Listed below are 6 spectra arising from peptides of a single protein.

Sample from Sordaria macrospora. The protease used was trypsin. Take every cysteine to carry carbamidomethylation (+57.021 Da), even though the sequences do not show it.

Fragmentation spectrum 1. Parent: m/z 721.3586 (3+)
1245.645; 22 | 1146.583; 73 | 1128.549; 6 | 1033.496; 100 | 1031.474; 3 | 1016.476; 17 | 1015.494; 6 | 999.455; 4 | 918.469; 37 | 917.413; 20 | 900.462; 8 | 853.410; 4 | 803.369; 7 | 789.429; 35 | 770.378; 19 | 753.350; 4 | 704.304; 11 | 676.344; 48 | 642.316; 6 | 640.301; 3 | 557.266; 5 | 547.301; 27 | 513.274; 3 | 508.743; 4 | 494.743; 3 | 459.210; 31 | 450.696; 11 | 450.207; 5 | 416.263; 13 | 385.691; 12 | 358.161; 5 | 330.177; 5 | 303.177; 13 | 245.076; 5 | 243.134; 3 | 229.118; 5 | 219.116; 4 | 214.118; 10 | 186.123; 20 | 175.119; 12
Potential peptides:
1. NVKGNEQM[+15.9949]VLDELEMLQR - 0.99
Annotated peaks: {"175.119": "y1", "186.123": "a2", "214.118": "b2", "229.118": "int LD", "243.134": "int EL", "245.076": "int DE", "303.177": "y2", "358.161": "int LDE", "385.691": "b7^2", "416.263": "y3", "450.207": "b8-H2O^2", "450.696": "b8-NH3^2", "459.210": "b8^2", "508.743": "b9^2", "513.274": "b5", "547.301": "y4", "642.316": "b6", "676.344": "y5", "753.350": "b7-NH3", "770.378": "b7", "789.429": "y6", "853.410": "b8-CH4SO", "900.462": "y7-H2O", "917.413": "b8", "918.469": "y7", "999.455": "b9-NH3", "1015.494": "y8-H2O", "1016.476": "b9", "1033.496": "y8", "1146.583": "y9", "1245.645": "y10"}

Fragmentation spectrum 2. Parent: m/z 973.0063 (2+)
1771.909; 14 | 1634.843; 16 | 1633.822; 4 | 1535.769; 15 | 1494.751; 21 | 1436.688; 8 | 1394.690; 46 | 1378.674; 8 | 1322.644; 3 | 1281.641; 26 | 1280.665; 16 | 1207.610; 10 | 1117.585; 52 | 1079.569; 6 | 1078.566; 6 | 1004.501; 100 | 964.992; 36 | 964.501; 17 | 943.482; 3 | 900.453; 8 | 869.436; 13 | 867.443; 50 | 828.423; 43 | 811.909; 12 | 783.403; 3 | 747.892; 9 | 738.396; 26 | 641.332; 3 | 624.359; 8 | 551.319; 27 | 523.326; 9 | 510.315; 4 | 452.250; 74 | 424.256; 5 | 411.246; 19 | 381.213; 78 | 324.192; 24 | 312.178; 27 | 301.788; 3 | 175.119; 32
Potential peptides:
1. [-17.0265]-QVLGAVNYLHENNVVHR - 0.99
Annotated peaks: {"175.119": "y1", "312.178": "y2", "324.192": "b3", "381.213": "b4", "411.246": "y3", "424.256": "a5", "452.250": "b5", "510.315": "y4", "523.326": "a6", "551.319": "b6", "624.359": "y5", "738.396": "y6", "828.423": "b8", "867.443": "y7", "1004.501": "y8", "1078.566": "b10", "1079.569": "b10 isotope", "1117.585": "y9", "1207.610": "b11", "1394.690": "y11", "1633.822": "b15"}

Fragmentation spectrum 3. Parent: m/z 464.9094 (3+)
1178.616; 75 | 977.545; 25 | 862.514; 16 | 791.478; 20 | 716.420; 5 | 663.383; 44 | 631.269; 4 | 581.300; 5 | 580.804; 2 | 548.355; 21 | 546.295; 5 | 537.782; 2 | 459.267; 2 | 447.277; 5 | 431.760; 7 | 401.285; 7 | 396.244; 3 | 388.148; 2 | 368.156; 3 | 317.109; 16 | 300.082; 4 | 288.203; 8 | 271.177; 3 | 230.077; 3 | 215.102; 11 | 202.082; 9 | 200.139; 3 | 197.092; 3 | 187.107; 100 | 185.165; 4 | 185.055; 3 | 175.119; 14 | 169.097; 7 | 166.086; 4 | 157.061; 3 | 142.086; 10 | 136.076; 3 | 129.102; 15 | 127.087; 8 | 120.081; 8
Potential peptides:
1. DVSNDAKDFILR - 0.99
Annotated peaks: {"120.081": "Imm-F", "175.119": "y1", "187.107": "a2", "197.092": "b2-H2O", "200.139": "int AK", "202.082": "int SN", "215.102": "b2", "230.077": "int ND", "271.177": "y2-NH3", "288.203": "y2", "317.109": "int SND", "388.148": "int SNDA", "396.244": "y6^2", "401.285": "y3", "431.760": "y7^2", "537.782": "y9-NH3^2", "546.295": "y9^2", "548.355": "y4", "580.804": "y10-H2O^2", "581.300": "y10-NH3^2", "663.383": "y5", "791.478": "y6", "862.514": "y7", "977.545": "y8", "1178.616": "y10"}

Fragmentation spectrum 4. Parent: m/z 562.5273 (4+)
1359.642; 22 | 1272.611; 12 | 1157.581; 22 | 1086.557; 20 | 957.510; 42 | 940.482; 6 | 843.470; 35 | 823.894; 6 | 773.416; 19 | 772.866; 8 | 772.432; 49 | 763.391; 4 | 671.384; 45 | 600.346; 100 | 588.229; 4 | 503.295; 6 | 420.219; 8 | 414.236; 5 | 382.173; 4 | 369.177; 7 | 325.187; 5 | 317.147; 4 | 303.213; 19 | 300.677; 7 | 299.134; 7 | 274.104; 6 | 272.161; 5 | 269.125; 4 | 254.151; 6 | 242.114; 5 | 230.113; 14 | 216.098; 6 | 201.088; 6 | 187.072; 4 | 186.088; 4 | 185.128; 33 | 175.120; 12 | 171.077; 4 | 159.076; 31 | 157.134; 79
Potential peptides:
1. ALSAASTTGGASDAENATAPAEKR - 0.99
Annotated peaks: {"157.134": "a2", "159.076": "int SA", "175.120": "y1", "185.128": "b2", "186.088": "int NA", "187.072": "int DA", "201.088": "int AE", "216.098": "int TGG", "230.113": "int SAA", "254.151": "b3-H2O", "272.161": "b3", "274.104": "int ASD", "300.677": "y5^2", "303.213": "y2", "317.147": "int SAAS", "325.187": "b4-H2O", "369.177": "int APAE", "414.236": "b5", "503.295": "y4", "600.346": "y5", "671.384": "y6", "772.432": "y7", "772.866": "y16^2", "843.470": "y8", "940.482": "y9-NH3", "957.510": "y9", "1086.557": "y10", "1157.581": "y11", "1272.611": "y12", "1359.642": "y13"}

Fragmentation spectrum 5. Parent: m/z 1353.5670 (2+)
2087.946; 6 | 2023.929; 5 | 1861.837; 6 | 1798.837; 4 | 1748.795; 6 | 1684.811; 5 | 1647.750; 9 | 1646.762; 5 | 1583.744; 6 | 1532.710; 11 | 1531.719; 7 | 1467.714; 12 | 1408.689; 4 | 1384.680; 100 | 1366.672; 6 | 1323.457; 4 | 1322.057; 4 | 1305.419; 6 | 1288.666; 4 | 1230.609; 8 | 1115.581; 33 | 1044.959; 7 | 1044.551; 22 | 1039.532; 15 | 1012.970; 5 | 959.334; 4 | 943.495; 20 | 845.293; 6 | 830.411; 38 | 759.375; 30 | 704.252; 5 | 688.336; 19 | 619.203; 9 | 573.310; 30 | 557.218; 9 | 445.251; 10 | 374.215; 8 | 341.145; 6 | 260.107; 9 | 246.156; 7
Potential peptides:
1. MQEDDPENTDM[+15.9949]PGDATLAADQAQAR - 0.99
Annotated peaks: {"246.156": "y2", "260.107": "b2", "341.145": "int PEN", "374.215": "y3", "445.251": "y4", "557.218": "int PENTD", "573.310": "y5", "619.203": "b5", "688.336": "y6", "704.252": "int PENTDM[+15.9949]", "759.375": "y7", "830.411": "y8", "845.293": "b7", "943.495": "y9", "959.334": "b8", "1044.551": "y10", "1115.581": "y11", "1230.609": "y12", "1305.419": "b11-NH3", "1366.672": "y14-H2O", "1384.680": "y14", "1467.714": "y15-CH4SO", "1531.719": "y15", "1532.710": "y15 isotope", "1861.837": "y18", "2023.929": "y20-CH4SO", "2087.946": "y20"}

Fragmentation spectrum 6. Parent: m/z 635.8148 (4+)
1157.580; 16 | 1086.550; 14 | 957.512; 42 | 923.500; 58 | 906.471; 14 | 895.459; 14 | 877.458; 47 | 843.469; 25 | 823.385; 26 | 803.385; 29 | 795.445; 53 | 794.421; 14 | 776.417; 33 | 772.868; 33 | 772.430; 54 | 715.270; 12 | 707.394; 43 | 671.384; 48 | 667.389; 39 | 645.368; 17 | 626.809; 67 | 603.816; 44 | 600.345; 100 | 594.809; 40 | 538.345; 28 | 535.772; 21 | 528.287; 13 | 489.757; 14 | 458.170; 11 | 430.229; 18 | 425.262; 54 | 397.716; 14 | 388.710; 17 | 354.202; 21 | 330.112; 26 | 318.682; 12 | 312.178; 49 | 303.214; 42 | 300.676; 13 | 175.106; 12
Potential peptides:
1. HRALSAASTTGGASDAENATAPAEKR - 0.99
Annotated peaks: {"300.676": "y5^2", "303.214": "y2", "318.682": "b6^2", "354.202": "b7^2", "388.710": "b8-H2O^2", "397.716": "b8^2", "489.757": "b10-H2O^2", "600.345": "y5", "671.384": "y6", "707.394": "b7", "772.430": "y7", "772.868": "y16^2", "776.417": "b8-H2O", "794.421": "b8", "823.385": "y17^2", "843.469": "y8", "877.458": "b9-H2O", "957.512": "y9", "1086.550": "y10", "1157.580": "y11"}

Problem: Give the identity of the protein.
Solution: calcium/calmodulin-dependent protein kinase (SMACR_04619, A0A8S9A796).

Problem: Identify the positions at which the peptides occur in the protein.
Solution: NVKGNEQMVLDELEMLQR (56-73), QVLGAVNYLHENNVVHR (125-141), DVSNDAKDFILR (246-257), MQEDDPENTDMPGDATLAADQAQAR (319-343), HRALSAASTTGGASDAENATAPAEKR (344-369), ALSAASTTGGASDAENATAPAEKR (346-369).

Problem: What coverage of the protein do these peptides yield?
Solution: 98 of the 413 residues, or 24%.